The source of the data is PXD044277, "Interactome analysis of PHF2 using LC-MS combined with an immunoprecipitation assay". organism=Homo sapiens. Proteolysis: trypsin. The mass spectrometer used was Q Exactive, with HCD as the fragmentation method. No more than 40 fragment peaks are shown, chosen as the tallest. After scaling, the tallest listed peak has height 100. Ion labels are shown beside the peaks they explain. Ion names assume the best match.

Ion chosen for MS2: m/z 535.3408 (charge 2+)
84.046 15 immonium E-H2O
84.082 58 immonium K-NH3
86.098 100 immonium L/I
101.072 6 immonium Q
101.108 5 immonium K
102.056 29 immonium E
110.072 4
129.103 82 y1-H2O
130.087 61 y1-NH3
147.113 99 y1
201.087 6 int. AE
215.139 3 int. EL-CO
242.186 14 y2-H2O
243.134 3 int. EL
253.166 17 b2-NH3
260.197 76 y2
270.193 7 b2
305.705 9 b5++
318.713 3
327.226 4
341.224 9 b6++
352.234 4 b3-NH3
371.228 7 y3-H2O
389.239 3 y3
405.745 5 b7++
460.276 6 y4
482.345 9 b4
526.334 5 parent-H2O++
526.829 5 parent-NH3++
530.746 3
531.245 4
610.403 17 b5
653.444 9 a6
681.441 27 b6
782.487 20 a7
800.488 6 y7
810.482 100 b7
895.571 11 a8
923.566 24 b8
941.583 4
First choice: LRVLQAELK [99%]
Elemental formula: C48H88N14O13
Calculated mass: 1068.6655 Da
Precursor mass error: +1.4 ppm
Explained intensity: 98%
Backbone bonds with an ion: 6 of 8
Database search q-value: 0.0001